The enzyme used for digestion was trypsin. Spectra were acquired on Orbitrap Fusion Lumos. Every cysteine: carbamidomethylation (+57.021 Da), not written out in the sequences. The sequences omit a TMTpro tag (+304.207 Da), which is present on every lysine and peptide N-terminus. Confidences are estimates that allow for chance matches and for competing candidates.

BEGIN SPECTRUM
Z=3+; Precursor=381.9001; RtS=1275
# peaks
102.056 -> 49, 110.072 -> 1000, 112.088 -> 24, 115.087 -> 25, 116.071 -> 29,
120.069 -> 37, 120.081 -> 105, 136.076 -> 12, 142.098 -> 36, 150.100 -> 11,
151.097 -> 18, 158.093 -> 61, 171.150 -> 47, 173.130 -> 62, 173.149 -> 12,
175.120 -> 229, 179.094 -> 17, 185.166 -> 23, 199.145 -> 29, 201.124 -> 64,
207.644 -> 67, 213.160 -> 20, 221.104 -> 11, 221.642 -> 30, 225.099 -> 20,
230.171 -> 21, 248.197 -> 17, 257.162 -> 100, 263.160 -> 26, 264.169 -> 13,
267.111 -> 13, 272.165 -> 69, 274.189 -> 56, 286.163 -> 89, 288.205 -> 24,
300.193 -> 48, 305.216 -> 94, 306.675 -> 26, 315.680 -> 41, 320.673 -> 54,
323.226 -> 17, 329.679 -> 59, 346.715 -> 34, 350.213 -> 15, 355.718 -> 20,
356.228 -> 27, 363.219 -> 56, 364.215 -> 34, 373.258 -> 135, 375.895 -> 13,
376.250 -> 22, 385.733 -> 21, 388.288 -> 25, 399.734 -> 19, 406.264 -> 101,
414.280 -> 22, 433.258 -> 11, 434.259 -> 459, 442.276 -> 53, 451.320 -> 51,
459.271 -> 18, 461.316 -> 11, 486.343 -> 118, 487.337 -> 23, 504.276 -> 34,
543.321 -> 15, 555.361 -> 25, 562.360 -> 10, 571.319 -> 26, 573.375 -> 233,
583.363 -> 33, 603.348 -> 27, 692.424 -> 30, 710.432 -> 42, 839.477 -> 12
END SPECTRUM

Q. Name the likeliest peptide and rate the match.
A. EHSLVVR, probability 99%

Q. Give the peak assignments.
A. 102.056 (imm(E)) | 110.072 (imm(H)) | 112.088 (imm(R-17)) | 158.093 (y1-17) | 171.150 (internal-VV-28) | 173.130 (internal-SL-28) | 175.120 (y1) | 185.166 (internal-LV-28) | 199.145 (internal-VV) | 201.124 (internal-SL) | 213.160 (internal-LV) | 225.099 (internal-HS) | 257.162 (y2-17) | 274.189 (y2) | 286.163 (b2(2+)) | 300.193 (internal-SLV) | 305.216 (cleaved tag) | 320.673 (b3-18(2+)) | 329.679 (b3(2+)) | 346.715 (y6-18(2+)) | 355.718 (y6(2+)) | 356.228 (y3-17) | 373.258 (y3) | 375.895 (p-18(3+)) | 406.264 (a1) | 434.259 (b1) | 486.343 (y4) | 543.321 (a2) | 555.361 (y5-18) | 571.319 (b2) | 573.375 (y5) | 692.424 (y6-18) | 710.432 (y6)

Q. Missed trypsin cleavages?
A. The peptide contains none.